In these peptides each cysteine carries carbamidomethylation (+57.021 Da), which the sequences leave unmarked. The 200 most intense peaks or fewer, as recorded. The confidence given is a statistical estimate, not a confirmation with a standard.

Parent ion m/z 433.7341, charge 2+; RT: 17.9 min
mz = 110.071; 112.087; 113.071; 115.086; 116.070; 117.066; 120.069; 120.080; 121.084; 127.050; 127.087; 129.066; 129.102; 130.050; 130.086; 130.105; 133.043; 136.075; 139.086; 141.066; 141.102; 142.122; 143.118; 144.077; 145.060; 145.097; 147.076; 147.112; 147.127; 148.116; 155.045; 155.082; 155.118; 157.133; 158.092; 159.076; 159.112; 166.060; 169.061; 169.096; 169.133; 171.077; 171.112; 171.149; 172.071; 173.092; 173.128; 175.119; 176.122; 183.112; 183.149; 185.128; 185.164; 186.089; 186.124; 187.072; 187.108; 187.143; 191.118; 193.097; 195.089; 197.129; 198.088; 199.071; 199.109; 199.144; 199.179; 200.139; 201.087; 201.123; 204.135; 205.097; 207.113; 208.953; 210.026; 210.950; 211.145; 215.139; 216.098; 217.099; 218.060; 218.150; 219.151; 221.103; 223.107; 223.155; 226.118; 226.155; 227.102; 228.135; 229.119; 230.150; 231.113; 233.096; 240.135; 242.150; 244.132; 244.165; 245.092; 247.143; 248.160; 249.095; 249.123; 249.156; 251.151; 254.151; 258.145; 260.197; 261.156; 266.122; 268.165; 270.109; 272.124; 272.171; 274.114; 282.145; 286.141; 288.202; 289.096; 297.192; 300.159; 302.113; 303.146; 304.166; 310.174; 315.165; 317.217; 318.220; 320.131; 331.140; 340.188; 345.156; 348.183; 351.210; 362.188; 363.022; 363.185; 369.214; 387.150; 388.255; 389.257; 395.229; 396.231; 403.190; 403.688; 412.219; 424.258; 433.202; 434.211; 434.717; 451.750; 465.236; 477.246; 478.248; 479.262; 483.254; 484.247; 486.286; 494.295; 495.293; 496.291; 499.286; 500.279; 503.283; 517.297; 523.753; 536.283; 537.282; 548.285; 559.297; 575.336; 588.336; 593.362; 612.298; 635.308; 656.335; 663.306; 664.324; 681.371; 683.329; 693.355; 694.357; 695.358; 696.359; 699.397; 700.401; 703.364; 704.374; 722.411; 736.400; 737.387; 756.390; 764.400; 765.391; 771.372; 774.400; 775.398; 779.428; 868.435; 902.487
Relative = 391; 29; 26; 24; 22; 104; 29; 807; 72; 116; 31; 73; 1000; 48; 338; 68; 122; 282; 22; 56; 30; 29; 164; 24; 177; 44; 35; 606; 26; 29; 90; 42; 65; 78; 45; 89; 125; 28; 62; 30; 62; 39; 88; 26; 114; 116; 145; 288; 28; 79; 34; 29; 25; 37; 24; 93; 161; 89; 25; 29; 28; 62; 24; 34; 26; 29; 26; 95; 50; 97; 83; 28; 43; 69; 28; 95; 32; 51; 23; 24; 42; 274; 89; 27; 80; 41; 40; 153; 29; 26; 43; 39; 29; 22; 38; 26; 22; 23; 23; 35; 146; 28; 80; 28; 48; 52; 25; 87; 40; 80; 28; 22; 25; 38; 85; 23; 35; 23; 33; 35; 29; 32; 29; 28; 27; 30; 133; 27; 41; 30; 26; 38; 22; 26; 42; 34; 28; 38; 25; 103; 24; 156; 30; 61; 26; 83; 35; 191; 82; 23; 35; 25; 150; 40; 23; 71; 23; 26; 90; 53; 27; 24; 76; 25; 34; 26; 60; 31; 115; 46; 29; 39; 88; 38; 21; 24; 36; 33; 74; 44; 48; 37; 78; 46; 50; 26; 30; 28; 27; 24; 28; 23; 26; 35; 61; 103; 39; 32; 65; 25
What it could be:
* SGEVVFTK (very strong)
Modified residues: none
Chemical formula: C39H63N9O13
Mass error: -1.0 ppm
Explained intensity: 29%
Backbone bonds with an ion: 7 of 7
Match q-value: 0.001
Neutral mass: 865.454 Da
Order not shown by the fragments: none
Annotation:
| m/z | ion |
|---|---|
| 117.066 | a2 |
| 120.080 | imm. F |
| 121.084 | imm. F M+1 |
| 127.050 | b2-H2O |
| 129.102 | y1-H2O |
| 130.086 | y1-NH3 |
| 130.105 | y1-H2O M+1 |
| 145.060 | b2 |
| 147.112 | y1 |
| 148.116 | y1 M+1 |
| 230.150 | y2-H2O |
| 248.160 | y2 |
| 286.141 | GEV internal |
| 395.229 | y3 |
| 396.231 | y3 M+1 |
| 494.295 | y4 |
| 593.362 | y5 |
| 722.411 | y6 |
| 779.428 | y7 |

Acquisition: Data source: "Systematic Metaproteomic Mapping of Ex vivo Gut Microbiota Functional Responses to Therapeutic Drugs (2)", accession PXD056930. Sample conditions: organism: human gut metagenome; material: feces (ex vivo cultured gut microbiota). Proteins were subjected to digestion with trypsin. Tandem mass spectra were obtained on Orbitrap Exploris 480 by means of HCD fragmentation.